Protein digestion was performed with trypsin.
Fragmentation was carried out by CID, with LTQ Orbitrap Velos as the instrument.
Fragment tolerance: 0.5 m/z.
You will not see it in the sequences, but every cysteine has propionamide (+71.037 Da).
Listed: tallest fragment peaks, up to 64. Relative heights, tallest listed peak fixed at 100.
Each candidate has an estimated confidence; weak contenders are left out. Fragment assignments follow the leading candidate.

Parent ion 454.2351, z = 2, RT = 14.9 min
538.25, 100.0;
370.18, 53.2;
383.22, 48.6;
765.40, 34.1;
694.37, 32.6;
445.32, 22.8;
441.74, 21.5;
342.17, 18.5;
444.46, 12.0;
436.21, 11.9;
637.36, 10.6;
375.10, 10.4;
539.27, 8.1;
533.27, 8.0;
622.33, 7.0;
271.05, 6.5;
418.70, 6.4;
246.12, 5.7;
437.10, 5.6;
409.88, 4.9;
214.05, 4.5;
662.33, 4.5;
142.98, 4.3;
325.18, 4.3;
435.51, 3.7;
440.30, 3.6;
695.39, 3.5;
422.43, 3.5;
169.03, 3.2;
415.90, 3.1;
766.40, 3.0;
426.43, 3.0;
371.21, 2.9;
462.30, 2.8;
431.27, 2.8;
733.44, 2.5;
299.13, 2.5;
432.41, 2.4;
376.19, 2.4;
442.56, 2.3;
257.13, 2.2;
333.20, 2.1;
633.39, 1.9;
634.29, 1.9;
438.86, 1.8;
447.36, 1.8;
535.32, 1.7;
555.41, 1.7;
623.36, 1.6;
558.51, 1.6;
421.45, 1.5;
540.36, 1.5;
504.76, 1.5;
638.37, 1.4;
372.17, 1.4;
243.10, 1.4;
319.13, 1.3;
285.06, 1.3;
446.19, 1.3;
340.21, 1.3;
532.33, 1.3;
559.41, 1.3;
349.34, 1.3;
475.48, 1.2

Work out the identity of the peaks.
142.98 b2, 214.05 b3, 246.12 y2, 271.05 b4, 342.17 a5, 370.18 b5, 371.21 b5 iso1, 375.10 y3, 376.19 y3 iso1, 383.22 y7++, 418.70 y8++, 445.32 prec-H2O++, 533.27 b6, 538.25 y4, 539.27 y4 iso1, 637.36 y5, 638.37 y5 iso1, 662.33 b7, 694.37 y6, 695.39 y6 iso1, 733.44 b8, 765.40 y7, 766.40 y7 iso1

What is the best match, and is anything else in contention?
1) AAAGVYEAR (prob. 99%)

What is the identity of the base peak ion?
Peak at m/z 538.25, assigned y4: the last 4 residues (YEAR), charge 1+.